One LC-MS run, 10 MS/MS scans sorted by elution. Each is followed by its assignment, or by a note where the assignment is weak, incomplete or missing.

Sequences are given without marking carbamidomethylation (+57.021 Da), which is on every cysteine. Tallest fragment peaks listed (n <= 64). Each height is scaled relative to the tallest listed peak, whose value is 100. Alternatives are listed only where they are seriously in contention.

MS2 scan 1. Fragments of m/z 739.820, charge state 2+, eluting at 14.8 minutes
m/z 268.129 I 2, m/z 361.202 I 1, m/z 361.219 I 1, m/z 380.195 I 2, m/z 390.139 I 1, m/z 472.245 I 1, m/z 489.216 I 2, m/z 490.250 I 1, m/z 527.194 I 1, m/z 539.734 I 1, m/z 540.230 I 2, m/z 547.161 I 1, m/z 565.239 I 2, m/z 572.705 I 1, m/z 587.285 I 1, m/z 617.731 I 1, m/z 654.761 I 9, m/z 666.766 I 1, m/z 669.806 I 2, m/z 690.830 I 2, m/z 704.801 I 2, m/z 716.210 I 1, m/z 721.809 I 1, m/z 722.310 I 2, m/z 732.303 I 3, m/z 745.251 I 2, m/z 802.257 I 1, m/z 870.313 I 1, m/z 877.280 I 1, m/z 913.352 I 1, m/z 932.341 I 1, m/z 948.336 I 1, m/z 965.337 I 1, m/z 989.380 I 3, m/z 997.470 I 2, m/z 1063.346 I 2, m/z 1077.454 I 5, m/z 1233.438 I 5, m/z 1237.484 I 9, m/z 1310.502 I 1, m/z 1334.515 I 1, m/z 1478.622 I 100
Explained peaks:
- y3, 361.202
- y4, 490.250
- y8, 1077.454
- y9, 1237.484
- y10(2+), 654.761
- b5, 489.216
- b8, 989.380
- b10, 1233.438
- b11(2+), 666.766
- y4-H2O, 472.245
- prec-H3PO4(2+), 690.830
- prec, 1478.622
Sequence: AVACSKY(+79.97)EEDVK [0.99]
Molecular formula: C59H96N15O25PS
Calculated monoisotopic mass: 1477.6160 Da
Protein: Pre-mRNA-splicing factor SLU7 (SLU7, O95391)
Location: 413-424
Residues the ladder does not order: A1-V2, K6-E8

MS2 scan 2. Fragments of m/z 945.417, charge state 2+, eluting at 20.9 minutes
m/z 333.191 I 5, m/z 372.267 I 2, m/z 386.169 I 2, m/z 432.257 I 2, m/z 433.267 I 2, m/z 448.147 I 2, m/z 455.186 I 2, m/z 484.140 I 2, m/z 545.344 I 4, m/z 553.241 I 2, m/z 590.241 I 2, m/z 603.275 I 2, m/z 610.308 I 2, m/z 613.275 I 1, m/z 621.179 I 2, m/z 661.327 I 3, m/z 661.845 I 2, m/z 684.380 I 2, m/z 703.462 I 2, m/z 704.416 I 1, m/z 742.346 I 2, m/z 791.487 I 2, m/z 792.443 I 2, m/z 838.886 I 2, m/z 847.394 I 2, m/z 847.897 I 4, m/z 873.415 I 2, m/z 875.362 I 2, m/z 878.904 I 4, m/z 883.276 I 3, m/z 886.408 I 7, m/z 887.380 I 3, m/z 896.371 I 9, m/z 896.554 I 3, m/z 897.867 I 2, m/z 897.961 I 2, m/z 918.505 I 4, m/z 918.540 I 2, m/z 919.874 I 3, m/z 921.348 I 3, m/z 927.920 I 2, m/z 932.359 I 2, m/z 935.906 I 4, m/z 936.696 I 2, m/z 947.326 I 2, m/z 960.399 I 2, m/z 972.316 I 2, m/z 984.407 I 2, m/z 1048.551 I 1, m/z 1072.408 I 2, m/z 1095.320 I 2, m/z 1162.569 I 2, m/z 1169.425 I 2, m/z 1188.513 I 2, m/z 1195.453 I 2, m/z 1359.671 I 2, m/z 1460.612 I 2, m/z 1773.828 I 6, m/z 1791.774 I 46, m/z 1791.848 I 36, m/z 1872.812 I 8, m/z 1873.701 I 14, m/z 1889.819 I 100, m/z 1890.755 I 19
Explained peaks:
- y3, 333.191
- y4, 432.257
- y5, 545.344
- y9, 918.505
- b4, 484.140
- b9, 972.316
- b4-H3PO4, 386.169
- b11-H2O, 1169.425
- prec, 1889.819
Sequence: S(+79.97)SQTSGTNEQSSAIVSAR [0.30]; SS(+79.97)QTSGTNEQSSAIVSAR [0.20]; SSQT(+79.97)SGTNEQSSAIVSAR [0.20]; SSQTSGT(+79.97)NEQSSAIVSAR [0.10]; something unlisted [0.20]
Positional isomers that this scan does not fully resolve.

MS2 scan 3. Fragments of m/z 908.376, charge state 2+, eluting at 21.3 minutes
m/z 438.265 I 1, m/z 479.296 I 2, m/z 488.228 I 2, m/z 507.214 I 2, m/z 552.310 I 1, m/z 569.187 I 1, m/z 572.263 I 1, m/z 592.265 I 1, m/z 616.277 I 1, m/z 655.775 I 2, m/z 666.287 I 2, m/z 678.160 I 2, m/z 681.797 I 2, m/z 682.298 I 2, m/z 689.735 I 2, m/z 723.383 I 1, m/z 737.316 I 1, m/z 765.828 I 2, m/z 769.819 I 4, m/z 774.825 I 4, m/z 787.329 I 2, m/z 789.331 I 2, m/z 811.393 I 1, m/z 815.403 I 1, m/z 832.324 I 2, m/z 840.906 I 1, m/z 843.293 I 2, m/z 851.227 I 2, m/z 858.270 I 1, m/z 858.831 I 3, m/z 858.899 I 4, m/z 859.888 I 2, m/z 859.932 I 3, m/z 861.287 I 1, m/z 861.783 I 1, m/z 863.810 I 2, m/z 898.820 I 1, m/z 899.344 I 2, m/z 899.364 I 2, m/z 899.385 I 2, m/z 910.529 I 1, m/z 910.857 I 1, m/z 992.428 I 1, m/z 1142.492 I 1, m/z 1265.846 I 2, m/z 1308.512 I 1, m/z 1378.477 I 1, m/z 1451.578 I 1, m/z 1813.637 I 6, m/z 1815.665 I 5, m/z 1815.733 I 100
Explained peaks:
- y4, 438.265
- y5, 552.310
- y12(2+), 769.819
- b4, 507.214
- b10, 1378.477
- b10(2+), 689.735
- prec-H2O(2+), 899.364
- prec, 1815.733
Sequence: YNQTHY(+79.97)DFDNPPPK [0.85]; something unlisted [0.15]
Molecular formula: C79H107N20O28P
Calculated monoisotopic mass: 1814.7301 Da
Protein: Splicing factor Cactin (CACTIN, Q8WUQ7)
Location: 658-671
Residues the ladder does not order: Y1-N2, Q3-T4, H5-D9, P11-K14

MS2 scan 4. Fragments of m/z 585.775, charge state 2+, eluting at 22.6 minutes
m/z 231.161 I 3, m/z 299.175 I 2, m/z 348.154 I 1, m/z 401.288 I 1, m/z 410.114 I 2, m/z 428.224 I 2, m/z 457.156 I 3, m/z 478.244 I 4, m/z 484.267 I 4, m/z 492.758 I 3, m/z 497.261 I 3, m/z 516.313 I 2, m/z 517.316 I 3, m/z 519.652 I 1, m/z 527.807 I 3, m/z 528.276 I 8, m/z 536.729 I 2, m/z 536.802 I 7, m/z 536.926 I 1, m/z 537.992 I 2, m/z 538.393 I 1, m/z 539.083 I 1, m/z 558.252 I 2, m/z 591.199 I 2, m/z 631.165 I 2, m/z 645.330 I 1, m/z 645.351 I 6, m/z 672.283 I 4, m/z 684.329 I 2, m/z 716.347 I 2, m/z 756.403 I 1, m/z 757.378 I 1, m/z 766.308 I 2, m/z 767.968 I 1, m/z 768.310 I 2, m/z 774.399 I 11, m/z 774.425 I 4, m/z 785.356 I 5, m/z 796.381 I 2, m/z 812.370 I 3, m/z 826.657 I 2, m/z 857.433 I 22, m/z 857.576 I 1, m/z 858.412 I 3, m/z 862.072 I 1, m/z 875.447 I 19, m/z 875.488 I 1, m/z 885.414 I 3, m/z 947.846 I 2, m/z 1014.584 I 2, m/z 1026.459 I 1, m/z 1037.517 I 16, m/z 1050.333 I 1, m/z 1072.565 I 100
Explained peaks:
- y3, 401.288
- y4, 516.313
- y5, 645.351
- y6, 774.399
- y7, 875.447
- y6-NH3, 757.378
- y7-H2O, 857.433
- y7-NH3, 858.412
- b3-H3PO4, 299.175
- b6-H3PO4, 672.283
Sequence: S(+79.97)KTEEDILR [0.98]
Molecular formula: C45H80N13O21P
Calculated monoisotopic mass: 1169.5329 Da
Protein: AP-1 complex-associated regulatory protein (AP1AR, Q63HQ0)
Location: 226-234
Residues the ladder does not order: S1-K2, I7-R9

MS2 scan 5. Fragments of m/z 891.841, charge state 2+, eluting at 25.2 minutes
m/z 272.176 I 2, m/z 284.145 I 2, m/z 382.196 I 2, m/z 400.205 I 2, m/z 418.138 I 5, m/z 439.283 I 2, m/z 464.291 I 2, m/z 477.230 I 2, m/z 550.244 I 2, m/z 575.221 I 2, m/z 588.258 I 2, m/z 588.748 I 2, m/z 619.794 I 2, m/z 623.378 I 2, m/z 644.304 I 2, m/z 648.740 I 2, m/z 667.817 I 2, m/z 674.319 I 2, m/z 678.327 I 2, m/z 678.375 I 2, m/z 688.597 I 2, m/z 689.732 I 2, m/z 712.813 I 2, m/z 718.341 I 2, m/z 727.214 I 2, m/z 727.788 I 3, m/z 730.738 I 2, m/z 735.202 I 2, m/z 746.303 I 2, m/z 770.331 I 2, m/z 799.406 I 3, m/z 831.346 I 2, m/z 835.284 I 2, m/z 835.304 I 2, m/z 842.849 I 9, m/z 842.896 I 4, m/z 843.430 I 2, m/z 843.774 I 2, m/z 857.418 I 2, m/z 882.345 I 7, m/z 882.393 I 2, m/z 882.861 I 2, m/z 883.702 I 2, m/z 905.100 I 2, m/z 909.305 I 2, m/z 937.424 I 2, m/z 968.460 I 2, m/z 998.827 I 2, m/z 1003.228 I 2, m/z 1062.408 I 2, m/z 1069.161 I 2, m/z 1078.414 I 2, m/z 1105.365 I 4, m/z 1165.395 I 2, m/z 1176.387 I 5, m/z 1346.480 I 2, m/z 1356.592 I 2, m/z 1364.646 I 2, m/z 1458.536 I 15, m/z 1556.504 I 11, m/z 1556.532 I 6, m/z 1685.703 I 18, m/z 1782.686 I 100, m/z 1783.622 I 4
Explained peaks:
- y5, 550.244
- y10, 1105.365
- y11, 1176.387
- y14, 1556.504
- y15(2+), 835.304
- b6, 678.327
- b9, 937.424
- y11-H3PO4, 1078.414
- y14-H3PO4, 1458.536
- prec-H3PO4(2+), 842.849
- prec, 1782.686
Sequence: LLYGCAGSDS(+79.97)ECSAGR [0.60]; LLYGCAGS(+79.97)DSECSAGR [0.20]; LLYGCAGSDSECS(+79.97)AGR [0.05]
Positional isomers that this scan does not fully resolve.
Protein: Dapper homolog 3 (DACT3, Q96B18)
Location: 513-528

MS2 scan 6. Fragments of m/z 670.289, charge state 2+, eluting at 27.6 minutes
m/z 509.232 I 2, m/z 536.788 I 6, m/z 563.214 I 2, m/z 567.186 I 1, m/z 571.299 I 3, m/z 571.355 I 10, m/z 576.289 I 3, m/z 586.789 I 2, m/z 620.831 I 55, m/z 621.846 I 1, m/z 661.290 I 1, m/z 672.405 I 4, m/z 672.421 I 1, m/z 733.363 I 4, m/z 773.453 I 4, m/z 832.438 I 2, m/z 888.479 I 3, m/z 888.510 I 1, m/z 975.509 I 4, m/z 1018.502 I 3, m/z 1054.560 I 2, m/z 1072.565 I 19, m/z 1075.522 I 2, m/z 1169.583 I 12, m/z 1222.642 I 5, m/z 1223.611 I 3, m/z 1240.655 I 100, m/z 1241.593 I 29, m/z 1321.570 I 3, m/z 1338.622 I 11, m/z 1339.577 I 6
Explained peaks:
- y6, 733.363
- y7, 832.438
- y9, 1018.502
- y10, 1075.522
- y11(2+), 586.789
- b6-H3PO4, 509.232
- prec-H2O(2+), 661.290
- prec, 1339.577
Sequence: S(+79.97)PGADVTCSLPR [0.90]
Molecular formula: C51H87N16O22PS
Calculated monoisotopic mass: 1338.5639 Da
Protein: Autophagy-related protein 2 homolog B (ATG2B, Q96BY7)
Location: 1743-1754
Residues the ladder does not order: A4-D5, T7-R12

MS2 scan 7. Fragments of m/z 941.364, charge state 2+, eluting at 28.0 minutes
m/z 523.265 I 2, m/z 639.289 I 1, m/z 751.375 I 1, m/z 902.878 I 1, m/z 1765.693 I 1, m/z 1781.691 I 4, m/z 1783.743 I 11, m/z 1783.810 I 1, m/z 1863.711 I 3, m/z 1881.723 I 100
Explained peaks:
- y5, 523.265
- y7, 751.375
- prec, 1881.723
Sequence: FES(+79.97)SY(+79.97)RNSLDSFGGR [0.15]; FESSY(+79.97)RNS(+79.97)LDSFGGR [0.15]; FESS(+79.97)Y(+79.97)RNSLDSFGGR [0.15]; FES(+79.97)SYRNS(+79.97)LDSFGGR [0.05]; something unlisted [0.50]
Positional isomers that this scan does not fully resolve.

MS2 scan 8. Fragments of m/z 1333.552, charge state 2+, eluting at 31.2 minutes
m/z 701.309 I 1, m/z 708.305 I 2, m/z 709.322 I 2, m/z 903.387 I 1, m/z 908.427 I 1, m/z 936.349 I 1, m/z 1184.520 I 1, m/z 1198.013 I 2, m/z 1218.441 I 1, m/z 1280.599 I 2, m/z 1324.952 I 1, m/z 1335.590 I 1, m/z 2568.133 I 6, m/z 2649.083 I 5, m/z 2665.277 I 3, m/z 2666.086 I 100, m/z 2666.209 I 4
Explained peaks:
- y6, 708.305
- y8, 908.427
- y12, 1280.599
- b7, 701.309
- prec, 2666.086
Sequence: ASNLEGESNSSET(+79.97)PSTSTVWGGTCK [0.25]; ASNLEGESNSS(+79.97)ETPSTSTVWGGTCK [0.10]; ASNLEGESNS(+79.97)SETPSTSTVWGGTCK [0.10]; ASNLEGES(+79.97)NSSETPSTSTVWGGTCK [0.10]; something unlisted [0.45]
Positional isomers that this scan does not fully resolve.

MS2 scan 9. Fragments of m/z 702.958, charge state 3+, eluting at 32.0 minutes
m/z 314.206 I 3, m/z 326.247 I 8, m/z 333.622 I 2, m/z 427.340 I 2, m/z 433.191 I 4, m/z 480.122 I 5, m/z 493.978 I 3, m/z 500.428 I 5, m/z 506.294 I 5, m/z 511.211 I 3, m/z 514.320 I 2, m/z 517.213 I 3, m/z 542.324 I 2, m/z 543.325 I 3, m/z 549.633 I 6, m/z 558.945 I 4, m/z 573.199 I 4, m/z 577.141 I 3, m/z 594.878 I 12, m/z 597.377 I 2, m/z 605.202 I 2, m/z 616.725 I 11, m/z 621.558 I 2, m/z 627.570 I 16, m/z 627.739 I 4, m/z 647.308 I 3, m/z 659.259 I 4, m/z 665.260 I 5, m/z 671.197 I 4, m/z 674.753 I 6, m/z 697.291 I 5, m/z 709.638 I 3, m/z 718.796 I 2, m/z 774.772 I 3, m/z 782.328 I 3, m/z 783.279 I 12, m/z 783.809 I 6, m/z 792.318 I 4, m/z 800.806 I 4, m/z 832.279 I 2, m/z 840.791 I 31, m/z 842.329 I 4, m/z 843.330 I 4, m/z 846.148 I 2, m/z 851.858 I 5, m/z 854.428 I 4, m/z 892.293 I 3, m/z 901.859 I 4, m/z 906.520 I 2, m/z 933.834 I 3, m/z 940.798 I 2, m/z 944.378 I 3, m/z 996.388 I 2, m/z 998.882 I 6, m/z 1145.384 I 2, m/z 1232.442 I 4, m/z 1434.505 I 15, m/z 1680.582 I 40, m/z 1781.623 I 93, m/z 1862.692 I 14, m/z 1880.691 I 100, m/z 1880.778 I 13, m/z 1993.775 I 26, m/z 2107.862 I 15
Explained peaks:
- y8, 1232.442
- y8(2+), 616.725
- y10, 1434.505
- y11(2+), 783.279
- y12, 1680.582
- y12(2+), 840.791
- y13, 1781.623
- y14, 1880.691
- y14(3+), 627.570
- y15, 1993.775
- y15(3+), 665.260
- b3, 326.247
- b5, 542.324
- y11-NH3(2+), 774.772
- y12-NH3(2+), 832.279
- y14-H2O, 1862.692
- a5, 514.320
- prec-NH3(3+), 697.291
- int. LVT, 314.206
Sequence: LLVTDMSDAEQY(+79.97)RSY(+79.97)R [0.85]; something unlisted [0.15]
Molecular formula: C83H133N23O35P2S
Calculated monoisotopic mass: 2105.8530 Da
Protein: Histone acetyltransferase type B catalytic subunit (HAT1, O14929)
Location: 337-352
Residues the ladder does not order: S7-D8, A9-R16

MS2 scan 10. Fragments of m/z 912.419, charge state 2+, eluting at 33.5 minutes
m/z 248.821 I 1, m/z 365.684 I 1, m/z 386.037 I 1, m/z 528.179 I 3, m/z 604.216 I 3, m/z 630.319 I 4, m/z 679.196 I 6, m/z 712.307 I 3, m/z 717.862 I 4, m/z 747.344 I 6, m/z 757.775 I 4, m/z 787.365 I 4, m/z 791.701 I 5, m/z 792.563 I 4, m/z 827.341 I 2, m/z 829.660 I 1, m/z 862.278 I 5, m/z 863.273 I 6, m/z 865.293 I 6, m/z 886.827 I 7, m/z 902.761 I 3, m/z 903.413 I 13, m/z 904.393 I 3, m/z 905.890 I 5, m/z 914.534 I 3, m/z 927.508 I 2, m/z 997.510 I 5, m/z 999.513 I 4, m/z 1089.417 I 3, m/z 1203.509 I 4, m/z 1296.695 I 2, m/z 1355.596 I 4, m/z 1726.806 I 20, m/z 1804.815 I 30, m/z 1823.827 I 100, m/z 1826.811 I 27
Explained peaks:
- y9, 997.510
- b4, 528.179
- b6, 712.307
- b7, 827.341
- b12, 1355.596
- prec-H2O(2+), 903.413
Sequence: NY(+79.97)GILADATEQVGQHK [0.90]
Molecular formula: C75H119N22O29P
Calculated monoisotopic mass: 1822.8251 Da
Protein: Apoptosis inhibitor 5 (API5, Q9BZZ5)
Location: 10-25
Residues the ladder does not order: N1-I4, L5-A6, A8-V12, G13-K16

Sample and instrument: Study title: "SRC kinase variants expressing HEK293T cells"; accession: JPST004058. The sample originates from Homo sapiens. Lysate digested with EasyPep Mini kit; phosphopeptides enriched with High-Select TiO2 kit; LC-MS/MS. Sample details: strain: HEK293T; material: cell lysate; extract: TiO2 phosphopeptide enrichment. The protein sample was treated with trypsin for digestion.